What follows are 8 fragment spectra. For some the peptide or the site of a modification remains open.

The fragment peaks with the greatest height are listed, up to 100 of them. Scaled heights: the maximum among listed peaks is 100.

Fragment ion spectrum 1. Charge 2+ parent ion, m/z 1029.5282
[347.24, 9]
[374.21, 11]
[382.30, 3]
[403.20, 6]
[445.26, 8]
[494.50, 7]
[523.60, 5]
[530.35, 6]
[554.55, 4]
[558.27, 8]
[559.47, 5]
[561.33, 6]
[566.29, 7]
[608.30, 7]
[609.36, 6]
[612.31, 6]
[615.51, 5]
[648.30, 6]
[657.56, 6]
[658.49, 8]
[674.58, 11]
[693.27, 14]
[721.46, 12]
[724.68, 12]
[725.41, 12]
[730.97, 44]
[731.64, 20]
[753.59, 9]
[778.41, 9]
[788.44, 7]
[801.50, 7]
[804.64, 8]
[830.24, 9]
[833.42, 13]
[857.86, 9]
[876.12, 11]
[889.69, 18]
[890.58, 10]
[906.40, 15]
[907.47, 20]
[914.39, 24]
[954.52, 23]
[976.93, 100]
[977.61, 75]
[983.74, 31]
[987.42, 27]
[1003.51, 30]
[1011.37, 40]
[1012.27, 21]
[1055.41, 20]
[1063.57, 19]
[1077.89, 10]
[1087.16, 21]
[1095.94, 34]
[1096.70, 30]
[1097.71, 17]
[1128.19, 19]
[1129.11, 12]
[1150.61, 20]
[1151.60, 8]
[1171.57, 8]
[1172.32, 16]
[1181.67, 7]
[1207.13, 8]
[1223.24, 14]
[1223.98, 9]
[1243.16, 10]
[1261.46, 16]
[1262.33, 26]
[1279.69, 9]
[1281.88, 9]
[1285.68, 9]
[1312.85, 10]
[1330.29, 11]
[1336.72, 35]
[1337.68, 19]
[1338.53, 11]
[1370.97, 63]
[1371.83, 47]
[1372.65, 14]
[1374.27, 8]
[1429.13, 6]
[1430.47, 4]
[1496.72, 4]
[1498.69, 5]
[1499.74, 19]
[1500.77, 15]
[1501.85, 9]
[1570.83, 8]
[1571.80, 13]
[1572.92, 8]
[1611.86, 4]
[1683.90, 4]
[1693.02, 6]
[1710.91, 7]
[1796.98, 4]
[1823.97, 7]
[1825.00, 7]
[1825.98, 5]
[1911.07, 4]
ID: IM[+15.9949]LLAYGESSSTNLDVISK isolated at M+1 99%
Ion assignments: 347.24 -> y3 | 374.21 -> b3 | 530.35 -> a5 | 558.27 -> b5 | 561.33 -> y5 | 721.46 -> b6 | 778.41 -> b7 | 788.44 -> y7 | 907.47 -> b8 | 1063.57 -> y10 or b10-H2O | 1150.61 -> y11 | 1151.60 -> y11 M+1 | 1279.69 -> y12 | 1336.72 -> y13 | 1337.68 -> y13 M+1 | 1496.72 -> b14 | 1499.74 -> y14 | 1500.77 -> y14 M+1 | 1570.83 -> y15 | 1611.86 -> b15 | 1683.90 -> y16 | 1710.91 -> b16 | 1796.98 -> y17 | 1823.97 -> b17 | 1825.00 -> b17 M+1 | 1911.07 -> b18

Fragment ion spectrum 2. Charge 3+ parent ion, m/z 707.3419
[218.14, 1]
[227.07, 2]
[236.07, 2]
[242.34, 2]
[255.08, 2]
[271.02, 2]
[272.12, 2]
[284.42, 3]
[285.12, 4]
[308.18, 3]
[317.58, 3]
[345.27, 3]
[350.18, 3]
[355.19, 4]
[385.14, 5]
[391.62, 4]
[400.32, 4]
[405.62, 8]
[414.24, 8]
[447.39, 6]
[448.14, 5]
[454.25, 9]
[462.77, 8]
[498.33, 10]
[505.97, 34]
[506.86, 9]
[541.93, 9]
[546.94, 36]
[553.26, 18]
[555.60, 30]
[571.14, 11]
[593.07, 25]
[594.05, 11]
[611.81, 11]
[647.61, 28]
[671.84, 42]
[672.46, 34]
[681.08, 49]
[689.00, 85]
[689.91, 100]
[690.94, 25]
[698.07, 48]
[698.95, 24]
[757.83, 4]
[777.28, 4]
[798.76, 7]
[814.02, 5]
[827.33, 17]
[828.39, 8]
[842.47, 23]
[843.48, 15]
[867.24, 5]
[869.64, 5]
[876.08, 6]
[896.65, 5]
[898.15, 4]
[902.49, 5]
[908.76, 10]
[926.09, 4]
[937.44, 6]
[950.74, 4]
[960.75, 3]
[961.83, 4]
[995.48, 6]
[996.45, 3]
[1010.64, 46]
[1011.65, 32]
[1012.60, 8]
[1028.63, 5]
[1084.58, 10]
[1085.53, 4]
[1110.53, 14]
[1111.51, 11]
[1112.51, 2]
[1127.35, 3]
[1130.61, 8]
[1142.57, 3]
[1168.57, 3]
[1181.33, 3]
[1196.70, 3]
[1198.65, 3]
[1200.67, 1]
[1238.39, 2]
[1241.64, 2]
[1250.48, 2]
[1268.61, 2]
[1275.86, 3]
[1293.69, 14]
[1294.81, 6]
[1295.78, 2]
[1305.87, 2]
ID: unknown

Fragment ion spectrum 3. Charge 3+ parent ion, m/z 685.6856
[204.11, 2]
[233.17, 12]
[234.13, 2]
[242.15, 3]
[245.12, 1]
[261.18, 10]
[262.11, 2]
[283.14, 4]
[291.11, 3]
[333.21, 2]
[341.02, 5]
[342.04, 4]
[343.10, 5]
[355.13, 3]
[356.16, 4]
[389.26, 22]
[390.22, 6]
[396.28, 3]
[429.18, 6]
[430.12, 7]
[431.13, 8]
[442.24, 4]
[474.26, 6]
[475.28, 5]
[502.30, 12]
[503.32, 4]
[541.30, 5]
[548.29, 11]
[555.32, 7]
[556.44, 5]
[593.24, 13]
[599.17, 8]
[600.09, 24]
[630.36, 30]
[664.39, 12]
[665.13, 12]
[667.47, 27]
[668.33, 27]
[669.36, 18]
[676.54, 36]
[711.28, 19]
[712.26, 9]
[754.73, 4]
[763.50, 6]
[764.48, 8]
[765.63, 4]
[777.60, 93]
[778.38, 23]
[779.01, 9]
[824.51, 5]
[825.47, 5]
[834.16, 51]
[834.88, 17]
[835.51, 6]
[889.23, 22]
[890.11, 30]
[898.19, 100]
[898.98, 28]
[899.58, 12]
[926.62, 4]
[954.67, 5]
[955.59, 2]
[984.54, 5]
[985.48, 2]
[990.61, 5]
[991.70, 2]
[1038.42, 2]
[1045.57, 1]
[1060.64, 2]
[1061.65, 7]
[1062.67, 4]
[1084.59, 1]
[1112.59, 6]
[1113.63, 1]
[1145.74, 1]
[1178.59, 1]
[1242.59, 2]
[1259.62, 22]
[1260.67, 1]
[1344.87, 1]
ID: FLQLPIEDKFLYGDGN[+0.9840]GK 95%
Ion assignments: 204.11 -> y2 | 233.17 -> a2 | 261.18 -> b2 | 356.16 -> y7++ | 389.26 -> b3 | 390.22 -> b3 M+1 | 502.30 -> b4 | 503.32 -> b4 M+1 | 541.30 -> y10-H2O++ | 548.29 -> y6 | 711.28 -> y7 | 712.26 -> y7 M+1 | 777.60 -> y14++ | 834.16 -> y15++ | 898.19 -> y16++ | 926.62 -> b16++ | 954.67 -> y17++ | 1084.59 -> b9 | 1344.87 -> b11

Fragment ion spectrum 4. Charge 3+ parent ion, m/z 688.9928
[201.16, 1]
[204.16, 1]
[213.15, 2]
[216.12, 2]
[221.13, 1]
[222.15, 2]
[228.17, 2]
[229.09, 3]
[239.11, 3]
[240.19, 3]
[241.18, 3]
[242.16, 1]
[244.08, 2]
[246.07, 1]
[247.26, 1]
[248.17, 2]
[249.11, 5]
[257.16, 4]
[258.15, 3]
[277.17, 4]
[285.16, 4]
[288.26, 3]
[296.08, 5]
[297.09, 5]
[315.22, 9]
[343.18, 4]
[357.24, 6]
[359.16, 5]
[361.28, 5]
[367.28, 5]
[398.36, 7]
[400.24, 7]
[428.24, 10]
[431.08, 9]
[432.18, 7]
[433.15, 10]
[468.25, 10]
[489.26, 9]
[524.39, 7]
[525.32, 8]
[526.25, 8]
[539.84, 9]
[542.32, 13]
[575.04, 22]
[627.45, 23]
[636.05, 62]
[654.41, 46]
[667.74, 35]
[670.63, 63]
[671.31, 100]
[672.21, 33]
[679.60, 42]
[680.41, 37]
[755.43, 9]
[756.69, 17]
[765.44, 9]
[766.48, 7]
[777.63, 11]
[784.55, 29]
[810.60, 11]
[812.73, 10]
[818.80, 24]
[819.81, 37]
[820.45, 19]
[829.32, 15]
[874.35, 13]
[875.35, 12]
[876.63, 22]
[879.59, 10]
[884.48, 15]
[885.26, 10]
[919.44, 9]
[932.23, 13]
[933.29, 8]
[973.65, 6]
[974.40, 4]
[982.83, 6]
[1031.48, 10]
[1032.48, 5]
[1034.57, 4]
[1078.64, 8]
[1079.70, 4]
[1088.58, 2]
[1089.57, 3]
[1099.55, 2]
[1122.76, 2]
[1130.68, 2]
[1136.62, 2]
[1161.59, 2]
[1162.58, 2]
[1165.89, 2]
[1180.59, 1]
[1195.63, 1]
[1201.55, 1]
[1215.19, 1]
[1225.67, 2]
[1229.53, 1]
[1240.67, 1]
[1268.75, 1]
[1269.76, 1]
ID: [+57.0215]-STKDM[+15.9949]IDAVFEQDSHLR 70%
Ion assignments: 288.26 -> y2 | 357.24 -> b3-NH3 | 433.15 -> b7++ | 468.25 -> b8++ | 489.26 -> b4 | 627.45 -> y5 | 636.05 -> b5 | 755.43 -> y6 | 777.63 -> b13++ | 884.48 -> y7 | 1031.48 -> y8 | 1032.48 -> y8 M+1 | 1034.57 -> b9

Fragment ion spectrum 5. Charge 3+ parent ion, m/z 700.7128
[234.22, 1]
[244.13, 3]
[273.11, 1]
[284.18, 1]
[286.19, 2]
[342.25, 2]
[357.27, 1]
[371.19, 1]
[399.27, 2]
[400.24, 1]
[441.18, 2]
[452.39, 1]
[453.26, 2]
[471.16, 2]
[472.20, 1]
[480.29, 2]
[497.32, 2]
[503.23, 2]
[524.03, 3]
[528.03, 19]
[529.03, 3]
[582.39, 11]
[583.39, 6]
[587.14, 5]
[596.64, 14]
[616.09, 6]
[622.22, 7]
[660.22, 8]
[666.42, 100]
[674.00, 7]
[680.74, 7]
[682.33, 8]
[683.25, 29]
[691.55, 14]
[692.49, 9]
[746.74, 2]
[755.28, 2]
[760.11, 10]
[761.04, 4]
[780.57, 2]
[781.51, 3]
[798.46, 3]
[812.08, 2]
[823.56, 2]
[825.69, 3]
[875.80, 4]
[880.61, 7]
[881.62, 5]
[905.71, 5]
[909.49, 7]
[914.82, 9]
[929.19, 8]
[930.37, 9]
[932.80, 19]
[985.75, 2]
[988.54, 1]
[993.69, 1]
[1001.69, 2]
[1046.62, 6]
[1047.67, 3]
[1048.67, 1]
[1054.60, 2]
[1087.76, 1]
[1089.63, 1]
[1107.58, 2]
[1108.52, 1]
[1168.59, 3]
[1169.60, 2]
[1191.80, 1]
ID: SGQPPTNVQPTIGQLPQLPK 90%
Ion assignments: 244.13 -> y2 | 497.32 -> y9++ | 582.39 -> y5 | 596.64 -> y11++ | 682.33 -> b7 | 760.11 -> b15++ | 781.51 -> b8 | 823.56 -> y7 | 880.61 -> y8 | 881.62 -> y8 M+1 | 909.49 -> b9 | 914.82 -> y17++ | 929.19 -> b18++

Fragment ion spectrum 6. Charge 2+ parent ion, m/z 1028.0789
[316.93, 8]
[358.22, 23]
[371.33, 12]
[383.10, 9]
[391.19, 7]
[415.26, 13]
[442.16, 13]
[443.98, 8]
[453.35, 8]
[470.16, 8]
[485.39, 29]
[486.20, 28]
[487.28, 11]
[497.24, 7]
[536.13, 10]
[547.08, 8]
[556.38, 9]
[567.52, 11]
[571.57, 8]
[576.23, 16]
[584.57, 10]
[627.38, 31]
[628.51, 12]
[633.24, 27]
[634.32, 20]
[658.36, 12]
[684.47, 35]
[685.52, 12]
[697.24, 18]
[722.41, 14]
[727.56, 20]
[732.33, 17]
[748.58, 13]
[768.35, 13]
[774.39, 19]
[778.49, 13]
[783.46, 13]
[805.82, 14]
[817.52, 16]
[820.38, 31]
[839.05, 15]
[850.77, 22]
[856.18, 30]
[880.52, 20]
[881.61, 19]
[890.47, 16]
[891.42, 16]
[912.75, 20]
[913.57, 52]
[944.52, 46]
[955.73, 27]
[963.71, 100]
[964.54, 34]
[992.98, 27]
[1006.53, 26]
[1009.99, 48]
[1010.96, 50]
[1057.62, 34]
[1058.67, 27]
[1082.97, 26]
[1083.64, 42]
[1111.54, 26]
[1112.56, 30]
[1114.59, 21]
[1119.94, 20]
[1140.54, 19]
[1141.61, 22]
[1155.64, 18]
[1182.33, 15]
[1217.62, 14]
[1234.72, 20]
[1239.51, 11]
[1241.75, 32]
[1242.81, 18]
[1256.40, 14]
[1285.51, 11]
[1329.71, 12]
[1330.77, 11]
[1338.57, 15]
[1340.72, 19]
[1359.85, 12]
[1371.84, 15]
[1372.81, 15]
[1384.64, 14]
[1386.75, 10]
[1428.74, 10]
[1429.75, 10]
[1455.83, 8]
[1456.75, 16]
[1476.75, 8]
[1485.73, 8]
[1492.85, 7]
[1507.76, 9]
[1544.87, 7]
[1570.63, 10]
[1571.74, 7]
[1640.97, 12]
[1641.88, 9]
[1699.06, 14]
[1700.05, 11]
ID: [+57.0215]-SENPVLSTIAFLVGLVNPK 35%
Ion assignments: 358.22 -> y3 | 485.39 -> b4 | 556.38 -> a5 | 627.38 -> y6 | 628.51 -> y6 M+1 | 697.24 -> b6 | 1057.62 -> y10 | 1058.67 -> y10 M+1 | 1329.71 -> b12 | 1330.77 -> b12 M+1 | 1428.74 -> b13 | 1429.75 -> b13 M+1 | 1485.73 -> b14

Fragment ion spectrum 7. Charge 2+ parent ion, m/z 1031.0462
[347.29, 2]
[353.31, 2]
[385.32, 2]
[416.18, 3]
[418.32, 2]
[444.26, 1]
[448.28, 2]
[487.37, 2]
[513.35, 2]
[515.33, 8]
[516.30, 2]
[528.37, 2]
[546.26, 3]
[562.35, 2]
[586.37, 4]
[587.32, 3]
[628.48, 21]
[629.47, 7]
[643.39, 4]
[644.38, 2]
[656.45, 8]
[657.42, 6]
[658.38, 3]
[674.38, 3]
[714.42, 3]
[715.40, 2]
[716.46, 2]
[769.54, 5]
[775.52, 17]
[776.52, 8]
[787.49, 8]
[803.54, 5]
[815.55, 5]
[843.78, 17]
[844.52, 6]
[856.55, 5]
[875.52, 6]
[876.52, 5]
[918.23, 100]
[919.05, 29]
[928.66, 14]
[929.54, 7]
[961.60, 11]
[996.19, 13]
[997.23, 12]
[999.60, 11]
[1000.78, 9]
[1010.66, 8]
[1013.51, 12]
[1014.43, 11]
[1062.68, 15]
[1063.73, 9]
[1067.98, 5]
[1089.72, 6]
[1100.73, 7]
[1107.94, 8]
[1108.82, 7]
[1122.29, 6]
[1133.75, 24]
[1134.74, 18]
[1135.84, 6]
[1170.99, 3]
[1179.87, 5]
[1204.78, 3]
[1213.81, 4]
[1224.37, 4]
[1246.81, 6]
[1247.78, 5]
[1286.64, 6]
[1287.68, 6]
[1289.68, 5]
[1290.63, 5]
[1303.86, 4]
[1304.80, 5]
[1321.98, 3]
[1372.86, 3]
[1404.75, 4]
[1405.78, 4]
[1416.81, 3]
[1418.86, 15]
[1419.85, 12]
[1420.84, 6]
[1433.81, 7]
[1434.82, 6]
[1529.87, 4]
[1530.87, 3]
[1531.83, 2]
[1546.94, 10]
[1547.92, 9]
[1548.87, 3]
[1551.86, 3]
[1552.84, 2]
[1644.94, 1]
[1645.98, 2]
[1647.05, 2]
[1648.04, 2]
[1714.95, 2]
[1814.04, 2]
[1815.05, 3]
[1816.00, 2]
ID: AAC[+57.0215]LVQN[+0.9840]GIATWFPLAVTK 90%
Ion assignments: 347.29 -> y3 | 416.18 -> b4 | 418.32 -> y4 | 487.37 -> a5 | 515.33 -> b5 | 516.30 -> b5 M+1 | 628.48 -> y6 | 629.47 -> y6 M+1 | 643.39 -> b6 | 644.38 -> b6 M+1 | 775.52 -> y7 | 776.52 -> y7 M+1 | 787.49 -> a8 | 815.55 -> b8 | 928.66 -> b9 | 929.54 -> b9 M+1 | 961.60 -> y8 | 999.60 -> b10 | 1062.68 -> y9 | 1063.73 -> y9 M+1 | 1100.73 -> b11 | 1133.75 -> y10 | 1134.74 -> y10 M+1 | 1246.81 -> y11 | 1247.78 -> y11 M+1 | 1286.64 -> b12 | 1287.68 -> b12 M+1 | 1303.86 -> y12 | 1416.81 -> b13-NH3 | 1418.86 -> y13 | 1419.85 -> y13 M+1 | 1433.81 -> b13 | 1434.82 -> b13 M+1 | 1529.87 -> y14-NH3 | 1546.94 -> y14 | 1547.92 -> y14 M+1 | 1645.98 -> y15 | 1647.05 -> y15 M+1 | 1714.95 -> b16 | 1814.04 -> b17

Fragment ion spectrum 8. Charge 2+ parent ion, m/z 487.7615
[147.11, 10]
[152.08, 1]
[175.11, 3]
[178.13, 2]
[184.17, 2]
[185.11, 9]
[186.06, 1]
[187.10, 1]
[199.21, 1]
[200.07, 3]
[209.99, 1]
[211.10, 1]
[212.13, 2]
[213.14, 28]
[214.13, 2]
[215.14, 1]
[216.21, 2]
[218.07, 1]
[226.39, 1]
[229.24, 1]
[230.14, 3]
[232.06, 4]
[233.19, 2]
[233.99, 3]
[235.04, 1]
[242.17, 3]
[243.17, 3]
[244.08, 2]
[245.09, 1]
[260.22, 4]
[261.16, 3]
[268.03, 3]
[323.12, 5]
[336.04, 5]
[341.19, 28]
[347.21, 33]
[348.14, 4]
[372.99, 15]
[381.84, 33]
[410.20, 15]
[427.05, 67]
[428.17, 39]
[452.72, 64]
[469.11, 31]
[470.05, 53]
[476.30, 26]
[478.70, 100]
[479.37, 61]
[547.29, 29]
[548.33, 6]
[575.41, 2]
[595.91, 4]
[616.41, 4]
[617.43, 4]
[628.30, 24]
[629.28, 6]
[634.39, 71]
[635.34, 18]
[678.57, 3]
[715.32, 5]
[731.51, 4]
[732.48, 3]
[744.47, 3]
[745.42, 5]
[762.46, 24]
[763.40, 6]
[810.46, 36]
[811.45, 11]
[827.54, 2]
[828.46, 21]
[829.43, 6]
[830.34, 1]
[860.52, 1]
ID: [+27.9949]-AIQSAESIK 85%
Ion assignments: 147.11 -> y1 | 185.11 -> a2 | 213.14 -> b2 | 242.17 -> y2-H2O | 260.22 -> y2 | 323.12 -> b3-H2O | 341.19 -> b3 | 347.21 -> y3 | 381.84 -> y7++ | 410.20 -> b4-H2O | 476.30 -> y4 | 478.70 -> p-H2O++ | 547.29 -> y5 | 548.33 -> y5 M+1 | 616.41 -> y6-H2O | 628.30 -> b6 | 629.28 -> b6 M+1 | 634.39 -> y6 | 635.34 -> y6 M+1 | 715.32 -> b7 | 744.47 -> y7-H2O | 745.42 -> y7-NH3 | 762.46 -> y7 | 763.40 -> y7 M+1 | 810.46 -> b8-H2O | 811.45 -> b8-H2O M+1 | 828.46 -> b8 | 829.43 -> b8 M+1

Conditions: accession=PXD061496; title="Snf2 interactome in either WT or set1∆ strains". Species of origin: Saccharomyces cerevisiae. The protease used was trypsin. The spectra were recorded on Orbitrap Fusion. The fragment scans are low resolution (about ±0.5 m/z).